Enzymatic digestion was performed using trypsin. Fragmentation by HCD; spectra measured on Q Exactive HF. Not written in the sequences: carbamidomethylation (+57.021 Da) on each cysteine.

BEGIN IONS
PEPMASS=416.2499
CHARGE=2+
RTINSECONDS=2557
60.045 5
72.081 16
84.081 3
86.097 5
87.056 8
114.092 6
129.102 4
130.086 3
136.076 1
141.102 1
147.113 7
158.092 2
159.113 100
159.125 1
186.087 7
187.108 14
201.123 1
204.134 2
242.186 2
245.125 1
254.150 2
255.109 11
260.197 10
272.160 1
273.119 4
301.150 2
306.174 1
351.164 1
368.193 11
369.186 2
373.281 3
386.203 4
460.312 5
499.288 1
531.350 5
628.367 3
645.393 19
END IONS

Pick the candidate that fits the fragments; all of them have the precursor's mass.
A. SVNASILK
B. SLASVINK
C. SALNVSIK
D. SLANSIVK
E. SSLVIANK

A (SVNASILK). The counts of b and y ions that match are 8 for A, 3 for B, 4 for C, 4 for D and 1 for E.

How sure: firm
Fragment annotation:
ion	m/z
a2	159.113
y6	645.393
V immonium	72.081
b2	187.108
int NAS-H2O	255.109
y2	260.197
N immonium	87.056
int NA	186.087
y1	147.113
a1	60.045
L/I immonium	86.097
y5	531.350
y4	460.312
y1-H2O	129.102
int NAS	273.119
int NASI	386.203
K-NH3 immonium	84.081
y1-NH3	130.086
y6-NH3	628.367
y3	373.281
int NA-CO	158.092
int ASI-H2O	254.150
b3	301.150
y2-H2O	242.186
int SI	201.123
int ASI	272.160